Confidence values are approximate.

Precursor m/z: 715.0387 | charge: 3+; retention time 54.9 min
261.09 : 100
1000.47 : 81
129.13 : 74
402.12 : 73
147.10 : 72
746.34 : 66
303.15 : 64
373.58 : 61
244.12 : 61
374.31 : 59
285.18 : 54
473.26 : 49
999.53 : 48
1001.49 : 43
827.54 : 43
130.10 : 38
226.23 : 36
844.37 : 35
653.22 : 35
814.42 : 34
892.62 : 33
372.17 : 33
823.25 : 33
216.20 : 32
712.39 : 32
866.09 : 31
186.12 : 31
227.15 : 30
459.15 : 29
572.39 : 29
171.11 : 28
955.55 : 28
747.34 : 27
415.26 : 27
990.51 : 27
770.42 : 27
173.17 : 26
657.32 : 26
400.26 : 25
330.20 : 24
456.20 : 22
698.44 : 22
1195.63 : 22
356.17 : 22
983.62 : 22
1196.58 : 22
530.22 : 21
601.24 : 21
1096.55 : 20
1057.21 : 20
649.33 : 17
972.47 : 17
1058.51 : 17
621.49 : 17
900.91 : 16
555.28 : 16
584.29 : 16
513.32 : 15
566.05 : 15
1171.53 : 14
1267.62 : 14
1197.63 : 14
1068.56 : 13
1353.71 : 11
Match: STNVAVDSGGGLLKPTVASQNQ
Confidence in the match: 0.99
Modified residues: none
Error: +1.2 ppm
Cleavages seen: 10 of 21
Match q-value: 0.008
Protein: Isoform 2 of Phosphatidylinositol-binding clathrin assembly protein (Picalm, Q7M6Y3-2)
Protein positions: 447-468
Taxon: Mus musculus
Measured neutral mass: 2142.094 Da
Order taken from the database: S1-N3, A5-V6, D7-G9, G10-L12, T16-Q20
Annotated peaks: y_2 at 261.09, y_1-H2O at 129.13, b_4 at 402.12, y_1 at 147.10, b_3 at 303.15, b_5 or b_11²⁺ at 473.26, y_8 at 844.37, y_3-NH3 at 372.17, y_4-NH3 at 459.15, b_6 at 572.39, b_2-H2O at 171.11, y_9-NH3 at 955.55, y_7 at 747.34, y_13²⁺ at 657.32, b_5-NH3 at 456.20, y_5-NH3 or b_12²⁺ at 530.22, y_9 at 972.47, b_12 at 1058.51, b_6-NH3 at 555.28, b_13 at 1171.53, y_10-NH3 at 1068.56

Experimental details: The material is from Mus musculus. Recorded for this sample: strain: Swiss; material: brain synaptic membrane fraction; time: postnatal day 15. Proteins were proteolysed with trypsin. MS instrument: Orbitrap Fusion | fragmentation: HCD. Low-resolution MS/MS; allow 0.5 m/z on fragment masses.